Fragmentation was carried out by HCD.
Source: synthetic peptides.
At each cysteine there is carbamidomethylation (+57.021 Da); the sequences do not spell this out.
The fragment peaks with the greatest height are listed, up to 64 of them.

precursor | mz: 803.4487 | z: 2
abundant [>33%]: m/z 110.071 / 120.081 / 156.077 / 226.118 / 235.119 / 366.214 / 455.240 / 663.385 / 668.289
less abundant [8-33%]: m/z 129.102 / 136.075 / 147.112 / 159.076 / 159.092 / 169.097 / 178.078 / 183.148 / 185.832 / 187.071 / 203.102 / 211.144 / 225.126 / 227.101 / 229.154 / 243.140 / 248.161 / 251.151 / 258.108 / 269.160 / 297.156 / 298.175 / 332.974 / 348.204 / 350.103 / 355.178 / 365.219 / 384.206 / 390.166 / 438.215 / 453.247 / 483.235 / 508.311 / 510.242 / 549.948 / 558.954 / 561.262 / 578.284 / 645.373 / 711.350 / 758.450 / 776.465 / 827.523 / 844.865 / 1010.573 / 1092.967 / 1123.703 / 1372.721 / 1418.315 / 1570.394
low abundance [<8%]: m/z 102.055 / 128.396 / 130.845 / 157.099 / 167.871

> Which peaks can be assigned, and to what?
immonium H at 110.071, y1 at 156.077, immonium W at 159.092, b3 at 226.118, y2-H2O at 251.151, y2 at 269.160, b4 at 297.156, int PIS at 298.175, y3-H2O at 348.204, int PAW at 355.178, y3 at 366.214, y4 at 453.247, a5 at 455.240, b5 at 483.235, int PISPL at 508.311, y6-H2O at 645.373, y6 at 663.385, y7-H2O at 758.450, y7 at 776.465, y9 at 1010.573

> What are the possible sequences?
AGPAWIPHLPISPLH (prob. 0.99)

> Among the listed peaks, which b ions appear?
b3, b4 and b5.

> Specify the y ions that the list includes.
y1, y2, y3, y4, y6, y7 and y9.

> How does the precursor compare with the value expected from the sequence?
That is an error of +0.1 ppm, since the calculated m/z is 803.4486.